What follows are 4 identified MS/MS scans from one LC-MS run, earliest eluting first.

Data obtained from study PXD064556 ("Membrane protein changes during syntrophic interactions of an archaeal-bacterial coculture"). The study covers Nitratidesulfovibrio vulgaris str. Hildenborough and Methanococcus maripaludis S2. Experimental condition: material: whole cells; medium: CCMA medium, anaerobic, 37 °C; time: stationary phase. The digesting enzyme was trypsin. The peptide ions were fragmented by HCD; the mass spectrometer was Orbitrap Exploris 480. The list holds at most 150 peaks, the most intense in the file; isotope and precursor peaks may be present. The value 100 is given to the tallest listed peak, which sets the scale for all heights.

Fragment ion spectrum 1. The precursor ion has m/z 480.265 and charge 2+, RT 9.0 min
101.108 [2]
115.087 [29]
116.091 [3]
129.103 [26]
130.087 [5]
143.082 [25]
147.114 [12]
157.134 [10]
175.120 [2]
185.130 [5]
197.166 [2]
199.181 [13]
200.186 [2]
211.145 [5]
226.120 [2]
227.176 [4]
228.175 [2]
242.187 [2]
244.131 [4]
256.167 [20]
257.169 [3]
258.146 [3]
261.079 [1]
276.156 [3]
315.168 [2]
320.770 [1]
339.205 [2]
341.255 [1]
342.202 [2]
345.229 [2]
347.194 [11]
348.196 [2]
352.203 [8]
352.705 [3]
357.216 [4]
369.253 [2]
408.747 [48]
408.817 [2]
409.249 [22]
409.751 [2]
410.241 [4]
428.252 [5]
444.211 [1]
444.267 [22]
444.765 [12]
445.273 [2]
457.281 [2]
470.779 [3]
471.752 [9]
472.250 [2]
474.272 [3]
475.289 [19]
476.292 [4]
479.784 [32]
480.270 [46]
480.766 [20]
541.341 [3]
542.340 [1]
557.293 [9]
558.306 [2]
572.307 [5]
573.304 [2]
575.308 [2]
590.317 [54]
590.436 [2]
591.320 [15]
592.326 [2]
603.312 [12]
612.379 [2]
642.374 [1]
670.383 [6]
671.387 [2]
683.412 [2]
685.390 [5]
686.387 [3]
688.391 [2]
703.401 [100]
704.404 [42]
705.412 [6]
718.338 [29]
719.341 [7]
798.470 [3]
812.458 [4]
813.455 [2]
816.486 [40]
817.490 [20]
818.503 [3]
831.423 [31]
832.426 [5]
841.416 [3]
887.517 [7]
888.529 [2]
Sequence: KLDEEVAR (99%)
Calculated monoisotopic mass: 958.5084 Da
Assigned peaks:
| m/z | ion |
|---|---|
| 831.423 | y7 |
| 718.338 | y6 |
| 603.312 | y5 |
| 471.752 | prec-NH3++ |
| 719.341 | y6 13C |
| 832.426 | y7 13C |
| 357.216 | b3 |
| 474.272 | y4 |
| 339.205 | b3-H2O |
| 101.108 | a1 |
| 175.120 | y1 |
| 345.229 | y3 |
| 242.187 | b2 |
| 472.250 | prec-NH3++ 13C |
Likely also present: AAIIDKAEK, 2+, precursor 479.78. Ions: b2 143.082, y1 147.114, b3 256.167, y2 276.156, y3 347.194, b4 369.253, y4 475.289, y5 590.317, b7 683.412, y6 703.401, b8 812.458, y7 816.486, y8 887.517

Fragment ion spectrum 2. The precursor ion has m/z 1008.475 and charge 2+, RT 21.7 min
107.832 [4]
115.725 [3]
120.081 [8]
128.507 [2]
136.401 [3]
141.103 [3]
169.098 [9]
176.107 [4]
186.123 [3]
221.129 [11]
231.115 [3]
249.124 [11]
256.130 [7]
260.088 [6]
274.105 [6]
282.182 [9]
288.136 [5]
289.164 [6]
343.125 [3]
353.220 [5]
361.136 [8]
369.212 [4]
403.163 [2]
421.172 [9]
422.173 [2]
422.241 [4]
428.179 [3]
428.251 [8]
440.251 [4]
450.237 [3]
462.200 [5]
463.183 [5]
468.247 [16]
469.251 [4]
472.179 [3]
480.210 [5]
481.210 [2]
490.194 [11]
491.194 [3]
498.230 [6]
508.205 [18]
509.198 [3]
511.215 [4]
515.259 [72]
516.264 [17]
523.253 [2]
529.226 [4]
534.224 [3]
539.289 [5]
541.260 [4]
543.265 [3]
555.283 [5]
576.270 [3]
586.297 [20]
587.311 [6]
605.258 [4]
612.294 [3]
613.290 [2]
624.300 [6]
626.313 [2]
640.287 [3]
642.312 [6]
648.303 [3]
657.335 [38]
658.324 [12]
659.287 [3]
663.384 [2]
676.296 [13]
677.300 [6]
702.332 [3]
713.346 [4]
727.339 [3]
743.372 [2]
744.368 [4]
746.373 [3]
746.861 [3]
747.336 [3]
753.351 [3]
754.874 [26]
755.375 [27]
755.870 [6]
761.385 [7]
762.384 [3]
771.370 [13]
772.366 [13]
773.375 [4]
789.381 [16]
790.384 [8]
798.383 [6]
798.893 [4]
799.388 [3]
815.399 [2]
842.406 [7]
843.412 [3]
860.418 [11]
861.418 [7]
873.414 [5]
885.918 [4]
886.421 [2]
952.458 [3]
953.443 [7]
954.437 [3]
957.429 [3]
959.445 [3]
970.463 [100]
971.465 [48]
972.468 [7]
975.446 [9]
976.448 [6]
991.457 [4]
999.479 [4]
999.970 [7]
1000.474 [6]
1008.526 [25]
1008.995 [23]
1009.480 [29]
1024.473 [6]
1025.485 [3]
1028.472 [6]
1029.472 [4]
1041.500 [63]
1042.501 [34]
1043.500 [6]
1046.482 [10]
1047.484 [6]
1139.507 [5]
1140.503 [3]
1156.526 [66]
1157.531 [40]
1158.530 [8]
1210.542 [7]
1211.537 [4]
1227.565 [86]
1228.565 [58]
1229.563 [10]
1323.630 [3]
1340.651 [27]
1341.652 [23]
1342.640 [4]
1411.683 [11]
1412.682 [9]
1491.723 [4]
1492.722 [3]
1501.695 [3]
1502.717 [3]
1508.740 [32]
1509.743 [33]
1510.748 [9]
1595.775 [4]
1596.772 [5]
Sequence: FTGDSPALADAPTDAAPERN (99%)
Calculated monoisotopic mass: 2014.9232 Da
Assigned peaks:
| m/z | ion |
|---|---|
| 970.463 | y9 |
| 1227.565 | y12 |
| 515.259 | y4 |
| 1156.526 | y11 |
| 1041.500 | y10 |
| 1228.565 | y12 13C |
| 971.465 | y9 13C |
| 1157.531 | y11 13C |
| 657.335 | y6 |
| 1042.501 | y10 13C |
| 1509.743 | y15 13C |
| 1508.740 | y15 |
| 755.375 | y15++ 13C |
| 1340.651 | y13 |
| 754.874 | y15++ |
| 1341.652 | y13 13C |
| 586.297 | y5 |
| 508.205 | b5 |
| 516.264 | y4 13C |
| 789.381 | b8 |
| 468.247 | internal-PALAD |
| 771.370 | b8-H2O |
| 772.366 | b8-H2O 13C |
| 676.296 | b7 |
| 249.124 | b2 |
| 1411.683 | y14 |
| 221.129 | a2 |
| 490.194 | b5-H2O |
| 860.418 | b9 |
| 1229.563 | y12 13C2 |
| 1046.482 | b11 |
| 282.182 | internal-PAL |
| 169.098 | internal-PA |
| 421.172 | b4 |
| 1412.682 | y14 13C |
| 1510.748 | y15 13C2 |
| 975.446 | b10 |
| 1158.530 | y11 13C2 |
| 361.136 | internal-TGDS |
| 120.081 | F immonium |
| 790.384 | b8 13C |
| 842.406 | b9-H2O |
| 1210.542 | y12-NH3 |
| 861.418 | b9 13C |
| 761.385 | a8 |
| 972.468 | y9 13C2 |
| 953.443 | y9-NH3 |
| 256.130 | internal-SPA |
| 498.230 | y4-NH3 |
| 755.870 | y15++ 13C2 |
| 274.105 | internal-TGD |
| 260.088 | internal-GDS |
| 1047.484 | b11 13C |
| 1024.473 | y10-NH3 |
| 798.383 | y16++ |
| 1043.500 | y10 13C2 |
| 677.300 | b7 13C |
| 289.164 | y2 |
| 976.448 | b10 13C |
| 1028.472 | b11-H2O |
| 480.210 | a5 |
| 1139.507 | y11-NH3 |
| 539.289 | internal-PALADA |
| 353.220 | internal-PALA |
| 873.414 | y8 |
| 288.136 | b3-H2O |
| 1596.772 | y16 13C |
| 369.212 | internal-SPAL |
| 1595.775 | y16 |
| 1491.723 | y15-NH3 |
| 469.251 | internal-PALAD 13C |
| 605.258 | b6 |
| 773.375 | b8-H2O 13C2 |
| 1029.472 | b11-H2O 13C |
| 1211.537 | y12-NH3 13C |
| 648.303 | a7 |
| 141.103 | internal-PA-CO |
| 1140.503 | y11-NH3 13C |
| 1501.695 | b16 |
| 231.115 | b2-H2O |
| 491.194 | b5-H2O 13C |
| 1025.485 | y10-NH3 13C |
| 762.384 | a8 13C |
| 957.429 | b10-H2O |
| 1323.630 | y13-NH3 |
| 843.412 | b9-H2O 13C |
| 1492.722 | y15-NH3 13C |
| 952.458 | y9-H2O |
| 403.163 | b4-H2O |
| 481.210 | a5 13C |
| 422.173 | b4 13C |

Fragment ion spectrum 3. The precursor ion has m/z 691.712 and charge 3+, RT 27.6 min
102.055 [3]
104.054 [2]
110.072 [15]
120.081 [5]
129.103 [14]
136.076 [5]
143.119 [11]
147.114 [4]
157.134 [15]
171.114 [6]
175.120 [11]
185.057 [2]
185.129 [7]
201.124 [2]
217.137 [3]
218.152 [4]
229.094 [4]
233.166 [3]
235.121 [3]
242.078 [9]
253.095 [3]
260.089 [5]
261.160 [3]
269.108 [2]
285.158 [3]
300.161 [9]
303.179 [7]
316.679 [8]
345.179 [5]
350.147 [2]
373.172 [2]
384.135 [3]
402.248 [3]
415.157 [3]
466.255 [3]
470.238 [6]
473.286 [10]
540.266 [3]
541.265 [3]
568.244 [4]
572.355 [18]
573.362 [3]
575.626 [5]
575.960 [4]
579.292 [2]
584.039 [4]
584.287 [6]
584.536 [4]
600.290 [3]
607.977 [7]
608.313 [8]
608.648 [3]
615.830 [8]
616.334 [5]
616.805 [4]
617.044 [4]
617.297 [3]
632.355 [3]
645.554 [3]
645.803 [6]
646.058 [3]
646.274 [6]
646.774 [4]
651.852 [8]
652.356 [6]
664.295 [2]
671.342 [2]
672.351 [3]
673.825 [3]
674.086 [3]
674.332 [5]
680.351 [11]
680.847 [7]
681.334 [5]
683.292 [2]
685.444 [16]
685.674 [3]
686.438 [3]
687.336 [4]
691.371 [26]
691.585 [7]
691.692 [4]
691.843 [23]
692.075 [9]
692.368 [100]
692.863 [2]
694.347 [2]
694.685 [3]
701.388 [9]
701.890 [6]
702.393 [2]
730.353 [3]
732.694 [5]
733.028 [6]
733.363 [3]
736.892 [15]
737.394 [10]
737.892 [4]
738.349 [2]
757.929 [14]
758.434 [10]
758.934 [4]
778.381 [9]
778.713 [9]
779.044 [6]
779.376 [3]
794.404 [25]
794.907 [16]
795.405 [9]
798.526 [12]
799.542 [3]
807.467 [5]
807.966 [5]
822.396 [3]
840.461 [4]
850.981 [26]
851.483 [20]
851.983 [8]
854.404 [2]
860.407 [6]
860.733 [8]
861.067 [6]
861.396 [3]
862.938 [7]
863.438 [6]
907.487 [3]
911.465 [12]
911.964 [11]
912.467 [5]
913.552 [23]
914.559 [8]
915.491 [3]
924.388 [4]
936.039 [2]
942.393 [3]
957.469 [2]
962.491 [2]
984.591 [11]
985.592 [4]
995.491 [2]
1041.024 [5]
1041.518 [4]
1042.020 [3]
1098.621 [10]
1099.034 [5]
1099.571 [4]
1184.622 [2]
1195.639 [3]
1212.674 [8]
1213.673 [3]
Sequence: DSGISVIVGQRPGGANYALAK (90%)
Calculated monoisotopic mass: 2072.1015 Da
Assigned peaks:
| m/z | ion |
|---|---|
| 850.981 | y17++ |
| 851.483 | y17++ 13C |
| 129.103 | y1-H2O |
| 757.929 | y15++ |
| 758.434 | y15++ 13C |
| 701.388 | y14++ |
| 242.078 | b3-H2O |
| 651.852 | y13++ |
| 851.983 | y17++ 13C2 |
| 862.938 | b18-H2O++ |
| 701.890 | y14++ 13C |
| 863.438 | b18-H2O++ 13C |
| 652.356 | y13++ 13C |
| 345.179 | a4 |
| 260.089 | b3 |
| 807.467 | y16++ |
| 807.966 | y16++ 13C |
| 136.076 | Y immonium |
| 147.114 | y1 |
| 218.152 | y2 |
| 758.934 | y15++ 13C2 |
| 541.265 | b6-H2O |
| 702.393 | y14++ 13C2 |
| 201.124 | y2-NH3 |
| 185.057 | b2-H2O |
| 373.172 | b4 |
| 936.039 | y19++ |

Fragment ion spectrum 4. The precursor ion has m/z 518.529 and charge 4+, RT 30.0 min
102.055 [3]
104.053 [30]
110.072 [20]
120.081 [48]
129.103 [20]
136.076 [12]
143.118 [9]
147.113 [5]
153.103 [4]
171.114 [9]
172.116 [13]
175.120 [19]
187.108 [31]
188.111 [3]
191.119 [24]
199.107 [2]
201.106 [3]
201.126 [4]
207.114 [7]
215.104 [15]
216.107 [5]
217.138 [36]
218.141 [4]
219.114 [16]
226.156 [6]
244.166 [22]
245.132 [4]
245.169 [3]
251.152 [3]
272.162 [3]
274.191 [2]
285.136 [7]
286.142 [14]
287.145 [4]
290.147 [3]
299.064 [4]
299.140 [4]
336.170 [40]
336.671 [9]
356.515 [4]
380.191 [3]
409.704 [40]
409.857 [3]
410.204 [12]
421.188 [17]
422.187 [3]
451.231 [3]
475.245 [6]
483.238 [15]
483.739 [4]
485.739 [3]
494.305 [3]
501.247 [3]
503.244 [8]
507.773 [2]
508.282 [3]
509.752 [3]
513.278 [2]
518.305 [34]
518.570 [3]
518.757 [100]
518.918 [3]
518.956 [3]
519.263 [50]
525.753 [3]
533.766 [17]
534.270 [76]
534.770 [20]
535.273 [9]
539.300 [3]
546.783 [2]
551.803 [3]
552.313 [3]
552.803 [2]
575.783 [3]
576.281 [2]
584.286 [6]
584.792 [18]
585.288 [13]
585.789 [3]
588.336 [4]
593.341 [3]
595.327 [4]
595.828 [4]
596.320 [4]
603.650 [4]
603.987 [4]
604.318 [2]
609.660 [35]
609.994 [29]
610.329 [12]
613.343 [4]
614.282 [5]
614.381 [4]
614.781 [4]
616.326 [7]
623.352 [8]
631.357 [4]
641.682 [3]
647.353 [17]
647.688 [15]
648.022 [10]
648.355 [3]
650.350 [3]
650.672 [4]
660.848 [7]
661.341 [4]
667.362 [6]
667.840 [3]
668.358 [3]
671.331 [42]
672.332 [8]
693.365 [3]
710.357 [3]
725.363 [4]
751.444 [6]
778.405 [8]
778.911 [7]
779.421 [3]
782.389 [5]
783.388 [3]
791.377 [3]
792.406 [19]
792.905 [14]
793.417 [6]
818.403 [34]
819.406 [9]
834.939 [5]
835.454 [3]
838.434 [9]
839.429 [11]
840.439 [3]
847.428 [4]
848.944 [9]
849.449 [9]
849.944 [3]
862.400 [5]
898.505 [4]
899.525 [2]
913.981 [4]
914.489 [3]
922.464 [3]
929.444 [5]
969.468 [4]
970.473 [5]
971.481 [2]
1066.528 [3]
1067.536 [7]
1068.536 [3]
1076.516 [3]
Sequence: MLGIDRGPEGFFKELHPK (99%)
Calculated monoisotopic mass: 2070.0721 Da
Assigned peaks:
| m/z | ion |
|---|---|
| 120.081 | F immonium |
| 217.138 | a2 |
| 609.660 | y16+++ |
| 104.053 | M immonium |
| 609.994 | y16+++ 13C |
| 191.119 | y3++ |
| 244.166 | y2 |
| 110.072 | H immonium |
| 129.103 | y1-H2O |
| 647.353 | y17+++ |
| 647.688 | y17+++ 13C |
| 286.142 | internal-GID |
| 610.329 | y16+++ 13C2 |
| 648.022 | y17+++ 13C2 |
| 623.352 | y5 |
| 616.326 | y10++ |
| 226.156 | y2-H2O |
| 751.444 | y6 |
| 147.113 | y1 |
| 218.141 | a2 13C |
| 725.363 | b7-H2O |
| 245.132 | b2 |
| 969.468 | b9 |
| 913.981 | y16++ |
| 287.145 | internal-GID 13C |
| 898.505 | y7 |
| 251.152 | y6+++ |
| 551.803 | y9++ |
| 380.191 | internal-ELH |
| 693.365 | y12++ |
| 102.055 | E immonium |
| 648.355 | y17+++ 13C3 |
| 914.489 | y16++ 13C |
| 494.305 | y4 |
| 245.169 | y2 13C |